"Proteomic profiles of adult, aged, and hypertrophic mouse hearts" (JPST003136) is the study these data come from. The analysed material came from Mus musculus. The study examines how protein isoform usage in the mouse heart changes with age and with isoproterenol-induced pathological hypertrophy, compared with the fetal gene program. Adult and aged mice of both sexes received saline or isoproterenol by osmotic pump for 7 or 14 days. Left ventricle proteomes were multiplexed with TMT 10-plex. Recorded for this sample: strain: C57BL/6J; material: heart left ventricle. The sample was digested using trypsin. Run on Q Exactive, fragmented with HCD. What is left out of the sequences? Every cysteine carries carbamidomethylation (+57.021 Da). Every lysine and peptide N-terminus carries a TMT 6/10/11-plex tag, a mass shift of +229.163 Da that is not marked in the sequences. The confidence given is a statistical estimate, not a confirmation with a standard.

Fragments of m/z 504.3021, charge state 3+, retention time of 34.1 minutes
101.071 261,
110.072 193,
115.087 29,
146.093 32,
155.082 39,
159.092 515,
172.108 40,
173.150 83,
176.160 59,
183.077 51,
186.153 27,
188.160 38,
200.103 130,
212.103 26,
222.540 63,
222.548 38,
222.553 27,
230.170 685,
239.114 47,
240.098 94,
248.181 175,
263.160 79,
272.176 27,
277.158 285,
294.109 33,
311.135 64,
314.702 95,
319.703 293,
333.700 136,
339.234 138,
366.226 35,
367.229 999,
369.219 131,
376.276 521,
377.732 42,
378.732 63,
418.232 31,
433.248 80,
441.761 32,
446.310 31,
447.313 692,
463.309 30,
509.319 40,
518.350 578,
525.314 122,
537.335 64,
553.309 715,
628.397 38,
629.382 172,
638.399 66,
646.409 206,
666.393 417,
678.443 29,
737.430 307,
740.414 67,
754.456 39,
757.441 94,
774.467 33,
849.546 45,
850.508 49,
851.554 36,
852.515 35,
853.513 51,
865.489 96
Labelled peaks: 376.28: y1 +K; 447.31: y2 +A; 518.35: y3 +A; 646.41: y4 +Q; 774.47: y5 +Q; 367.23: b1 +H; 553.31: b2 +W; 277.16: b2²⁺; 666.39: b3 +L; 333.70: b3²⁺; 737.43: b4 +A; 369.22: b4²⁺; 865.49: b5 +Q; 433.25: b5²⁺; 628.40: y4-H2O; 629.38: y4-NH3; 757.44: y5-NH3; 339.23: a1; 525.31: a2; 638.40: a3; 172.11: internal AQ-CO; 200.10: internal AQ; 101.07: imm Q; 110.07: imm H; 159.09: imm W; 230.17: whole tag
Peptide call: HWLAQQAAK
Confidence in the match: 99%
Also possible: -
Modified residues: only the fixed ones; Formula: C64[13C]8H113N17[15N]2O16; Monoisotopic mass: 1509.8822 Da; Bond coverage: 8 of 8; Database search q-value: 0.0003; Protein match: Large ribosomal subunit protein bL9m (Mrpl9, Q99N94); Protein positions: 247-255; Observed mass: 1509.884 Da